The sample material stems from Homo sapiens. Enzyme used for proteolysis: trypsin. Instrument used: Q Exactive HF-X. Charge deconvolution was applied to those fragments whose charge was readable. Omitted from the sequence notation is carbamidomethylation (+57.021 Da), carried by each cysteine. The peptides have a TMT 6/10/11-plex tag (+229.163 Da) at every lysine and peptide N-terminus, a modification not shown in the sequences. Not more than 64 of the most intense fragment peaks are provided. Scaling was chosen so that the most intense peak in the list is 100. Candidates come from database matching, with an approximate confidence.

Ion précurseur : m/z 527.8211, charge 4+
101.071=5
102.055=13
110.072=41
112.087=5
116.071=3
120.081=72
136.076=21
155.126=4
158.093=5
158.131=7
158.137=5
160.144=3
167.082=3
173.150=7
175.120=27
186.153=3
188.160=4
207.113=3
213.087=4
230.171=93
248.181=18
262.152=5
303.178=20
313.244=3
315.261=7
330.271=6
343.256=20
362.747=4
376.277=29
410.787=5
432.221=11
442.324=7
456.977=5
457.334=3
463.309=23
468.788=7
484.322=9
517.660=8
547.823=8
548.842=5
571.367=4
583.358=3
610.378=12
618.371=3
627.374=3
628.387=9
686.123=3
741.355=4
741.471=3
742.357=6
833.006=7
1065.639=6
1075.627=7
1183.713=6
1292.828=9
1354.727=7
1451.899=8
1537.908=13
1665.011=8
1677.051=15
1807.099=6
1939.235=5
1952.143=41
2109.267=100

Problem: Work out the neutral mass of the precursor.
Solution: With 1.00728 as the proton mass, (m/z − 1.00728) × 4 = 2107.255 Da.

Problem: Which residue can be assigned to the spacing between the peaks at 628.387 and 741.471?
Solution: Peak-to-peak difference 113.084; matches leucine or isoleucine (L/I), residue mass 113.084.

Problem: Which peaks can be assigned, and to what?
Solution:
175.12  y1
303.18  y2
432.22  y3
741.36  y6
1537.91  y11
343.26  b1
442.32  b2
571.37  b3
628.39  b4
741.47  b5
1677.05  b11
158.09  y1-NH3
610.38  b4-H2O
315.26  a1
101.07  immonium Q
102.06  immonium E
112.09  immonium R-NH3
230.17  tag ion

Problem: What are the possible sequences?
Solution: IVEGILKRPPDEQR - 99%

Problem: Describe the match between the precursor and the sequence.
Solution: Error in ppm: +1.6 (calculated m/z 527.8203).

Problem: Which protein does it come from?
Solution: Elongin-B (ELOB, Q15370), residues 30 to 43.